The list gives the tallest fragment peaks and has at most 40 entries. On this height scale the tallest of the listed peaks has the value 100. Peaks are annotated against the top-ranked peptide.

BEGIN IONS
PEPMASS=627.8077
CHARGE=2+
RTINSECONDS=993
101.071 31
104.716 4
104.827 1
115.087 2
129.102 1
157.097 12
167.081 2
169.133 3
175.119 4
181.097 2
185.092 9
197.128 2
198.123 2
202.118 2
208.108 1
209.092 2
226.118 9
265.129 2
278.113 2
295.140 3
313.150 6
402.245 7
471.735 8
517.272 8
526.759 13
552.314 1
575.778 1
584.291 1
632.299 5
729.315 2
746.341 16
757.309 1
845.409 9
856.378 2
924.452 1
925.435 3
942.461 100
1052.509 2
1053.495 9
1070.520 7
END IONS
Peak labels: 101.07: Q immonium, 157.10: a2, 167.08: b2-H2O, 169.13: PV-CO internal, 175.12: y1, 185.09: b2, 197.13: PV internal, 198.12: PQ-CO internal, 226.12: PQ internal, 295.14: b3-H2O, 313.15: b3, 402.25: y3, 471.74: y8++, 517.27: y4, 526.76: y9-H2O++, 575.78: y10-NH3++, 584.29: y10++, 632.30: y5, 729.32: y6-NH3, 746.34: y6, 845.41: y7, 924.45: y8-H2O, 925.44: y8-NH3, 942.46: y8, 1052.51: y9-H2O, 1053.50: y9-NH3, 1070.52: y9
Peptide matches:
#1 SPQPVNDDNIR (0.99)
Modified residues: none
Calculated monoisotopic mass: 1253.6000 Da
Precursor mass error: +0.7 ppm
Explained intensity: 92%
From protein: Myopalladin (MYPN, Q86TC9)
Position in protein: 867-877
Residues whose order the peaks leave open: N9-I10

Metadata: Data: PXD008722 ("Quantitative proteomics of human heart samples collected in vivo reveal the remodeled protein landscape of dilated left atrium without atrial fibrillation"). Biological source: Homo sapiens. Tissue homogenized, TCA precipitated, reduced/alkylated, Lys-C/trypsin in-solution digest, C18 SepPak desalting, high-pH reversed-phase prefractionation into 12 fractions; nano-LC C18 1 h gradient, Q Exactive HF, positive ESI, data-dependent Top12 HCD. Experimental condition: material: right atrium biopsy; clinical group: mitral valve regurgitation; fraction: 6. The peptides come from proteins digested with trypsin. Fragmentation by HCD.